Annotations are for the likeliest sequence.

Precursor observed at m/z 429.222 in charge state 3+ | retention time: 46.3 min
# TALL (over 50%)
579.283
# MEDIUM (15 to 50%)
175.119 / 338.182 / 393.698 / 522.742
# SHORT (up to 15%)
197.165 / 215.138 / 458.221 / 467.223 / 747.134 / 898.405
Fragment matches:
175.119  y(1)
338.182  y(2)
393.698  y(5)^2
458.221  y(6)^2
467.223  y(3)
522.742  y(7)^2
579.283  y(8)^2
898.405  y(6)-NH3
Candidate: KLEEYREYR
Est. probability: 99%
PTMs: none
Bonds covered: 7 of 8
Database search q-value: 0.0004
Neutral mass: 1284.644 Da
Order taken from the database: Y5-R6

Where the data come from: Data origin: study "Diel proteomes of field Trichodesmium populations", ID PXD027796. Experimental condition: organism: Trichodesmium; material: colonies of mixed morphology; setting: open ocean surface, subtropical Atlantic; extract: SDS protein extract, tryptic digest. Protease for the digest: trypsin. What were the spectra measured on? Q Exactive HF.